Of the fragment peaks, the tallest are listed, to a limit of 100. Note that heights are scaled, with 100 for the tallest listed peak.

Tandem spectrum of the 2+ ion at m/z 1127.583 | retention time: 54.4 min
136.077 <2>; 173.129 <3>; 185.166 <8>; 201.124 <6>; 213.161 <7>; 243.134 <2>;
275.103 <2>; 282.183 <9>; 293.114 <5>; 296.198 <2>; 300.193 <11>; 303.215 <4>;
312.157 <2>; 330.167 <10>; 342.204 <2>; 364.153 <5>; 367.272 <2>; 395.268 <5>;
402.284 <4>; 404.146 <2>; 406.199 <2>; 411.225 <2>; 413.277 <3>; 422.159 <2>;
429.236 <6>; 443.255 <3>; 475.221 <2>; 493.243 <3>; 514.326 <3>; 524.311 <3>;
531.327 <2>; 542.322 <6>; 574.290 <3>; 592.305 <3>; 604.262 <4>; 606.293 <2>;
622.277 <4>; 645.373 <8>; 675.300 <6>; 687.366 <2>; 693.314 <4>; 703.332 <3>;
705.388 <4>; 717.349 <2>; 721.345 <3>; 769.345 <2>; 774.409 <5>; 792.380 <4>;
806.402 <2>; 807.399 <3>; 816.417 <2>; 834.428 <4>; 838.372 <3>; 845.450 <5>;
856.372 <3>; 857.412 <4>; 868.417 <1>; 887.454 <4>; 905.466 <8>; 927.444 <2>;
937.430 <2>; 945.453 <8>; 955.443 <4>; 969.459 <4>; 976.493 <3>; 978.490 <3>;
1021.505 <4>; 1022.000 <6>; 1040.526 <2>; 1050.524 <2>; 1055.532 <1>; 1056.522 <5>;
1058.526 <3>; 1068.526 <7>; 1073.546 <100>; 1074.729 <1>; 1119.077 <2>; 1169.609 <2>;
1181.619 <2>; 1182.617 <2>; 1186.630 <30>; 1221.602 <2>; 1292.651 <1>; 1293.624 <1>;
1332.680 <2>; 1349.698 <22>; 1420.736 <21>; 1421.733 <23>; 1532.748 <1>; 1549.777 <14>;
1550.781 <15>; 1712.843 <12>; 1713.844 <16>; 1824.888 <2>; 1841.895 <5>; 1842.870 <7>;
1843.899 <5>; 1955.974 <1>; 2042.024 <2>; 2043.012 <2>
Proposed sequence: VISLEYEAYLPMAENEVRK (0.99)
Formula: C101H160N24O32S
Monoisotopic mass: 2253.1351 Da
Matched intensity: 78%
Cleavages seen: 16 of 18
Species: Homo sapiens
Fragment ions: y(2) (303.22), y(3) (402.28), y(4) (531.33), y(5) (645.37), y(6) (774.41), y(7) (845.45), y(8) (976.49), y(9) (1073.55), y(10) (1186.63), y(11) (1349.70), y(12) (1420.74), y(13) (1549.78), y(14) (1712.84), y(15) (1841.90), y(17)^2+ (1021.51), b(2) (213.16), b(3) (300.19), b(4) (413.28), b(5) (542.32), b(6) (705.39), b(7) (834.43), b(8) (905.47), b(9) (1068.53), b(10) (1181.62), y(9)-18 (1055.53), y(9)-17 (1056.52), y(10)-17 (1169.61), y(11)-17 (1332.68), y(13)-17 (1532.75), b(3)-18 (282.18), b(4)-18 (395.27), b(5)-18 (524.31), b(7)-18 (816.42), b(8)-18 (887.45), b(9)-18 (1050.52), a(2) (185.17), a(5) (514.33), precursor-17^2+ (1119.08), internal IS-28 (173.13), internal IS (201.12), internal LE (243.13), internal EY-18 (275.10), internal EY (293.11), internal SLE-18 (312.16), internal SLE (330.17), internal YEA (364.15), internal EYE-18 (404.15), internal LEY (406.20), internal EYE (422.16), internal ISLE (443.26), immonium Y (136.08), y(17)^2+ iso1 (1022.00), b(10) iso1 (1182.62), y(12) iso1 (1421.73), y(13) iso1 (1550.78), y(14) iso1 (1713.84)

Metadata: Sample species: Homo sapiens. The enzyme used for digestion was trypsin. For these spectra the fragmentation method was HCD.